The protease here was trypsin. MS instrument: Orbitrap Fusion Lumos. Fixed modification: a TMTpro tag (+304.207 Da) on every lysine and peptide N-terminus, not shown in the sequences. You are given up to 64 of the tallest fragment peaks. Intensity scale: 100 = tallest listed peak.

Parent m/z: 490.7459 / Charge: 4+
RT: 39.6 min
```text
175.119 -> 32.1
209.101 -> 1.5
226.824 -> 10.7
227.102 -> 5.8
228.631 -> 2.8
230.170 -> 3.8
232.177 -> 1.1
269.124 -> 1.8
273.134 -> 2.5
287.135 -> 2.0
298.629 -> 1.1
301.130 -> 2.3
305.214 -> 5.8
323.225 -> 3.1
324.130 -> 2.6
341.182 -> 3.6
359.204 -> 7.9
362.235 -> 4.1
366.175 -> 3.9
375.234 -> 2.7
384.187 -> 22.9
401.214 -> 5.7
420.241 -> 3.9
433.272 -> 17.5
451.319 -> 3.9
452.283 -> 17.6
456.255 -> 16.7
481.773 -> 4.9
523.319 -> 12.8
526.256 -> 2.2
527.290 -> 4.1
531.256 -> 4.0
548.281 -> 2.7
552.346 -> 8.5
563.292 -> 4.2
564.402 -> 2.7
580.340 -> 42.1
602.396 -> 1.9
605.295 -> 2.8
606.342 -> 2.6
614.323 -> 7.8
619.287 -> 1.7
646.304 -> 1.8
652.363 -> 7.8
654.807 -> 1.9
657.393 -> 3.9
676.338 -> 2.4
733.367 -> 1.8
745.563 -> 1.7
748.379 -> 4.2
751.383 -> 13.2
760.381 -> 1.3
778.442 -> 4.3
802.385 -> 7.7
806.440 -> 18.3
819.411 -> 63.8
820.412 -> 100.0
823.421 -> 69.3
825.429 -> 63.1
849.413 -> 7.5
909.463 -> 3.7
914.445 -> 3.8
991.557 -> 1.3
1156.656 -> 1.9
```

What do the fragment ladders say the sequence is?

Precursor m/z 490.7459, charge 4+, neutral mass 1958.954 Da.

y series (read from the C-terminus; start 19.018, water plus a proton):
y1 175.119: +156.101 = R
y3 359.204: +184.085 = possibly P + S
y4 456.255: +97.051 = P
y5 527.290: +71.035 = A
y6 614.323: +87.033 = S
y7 751.383: +137.060 = H
y8 914.445: +163.062 = Y
From the final y ion to the full peptide (MH+): 1045.52 = an unresolved gap

b ladder as read from the N-terminus, with a proton (1.007) as the base:
b1 452.283: +451.276 = F with the terminal +304.21
b2 523.319: +71.036 = A
b3 652.363: +129.044 = E
b 909.463: +257.100 = possibly A + W, or E + Q

Across the two ladders, b 909.463 to the complement of y 914.445: 137.06 = H

That gives FAE[257.100 Da]HYHSAP[184.085 Da]R; these steps do not settle the rest.

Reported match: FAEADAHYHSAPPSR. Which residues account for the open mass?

- ADA: calculated 257.101, observed 257.100
- PS: calculated 184.085, observed 184.085
Whole peptide: calculated 1958.956 Da, measured 1958.954.

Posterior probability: 0.99
Fragment ions: 820.41: b5-H2O; 175.12: y1; 452.28: b1; 456.26: y4; 751.38: y7; 523.32: b2; 359.20: y3; 652.36: b3; 614.32: y6; 305.21: whole tag; 527.29: y5; 914.45: y8; 909.46: b6; 605.30: b8++; 228.63: y4++; 324.13: internal DAH; 526.26: y9++; 654.81: y12++; 733.37: y7-H2O; 619.29: y11++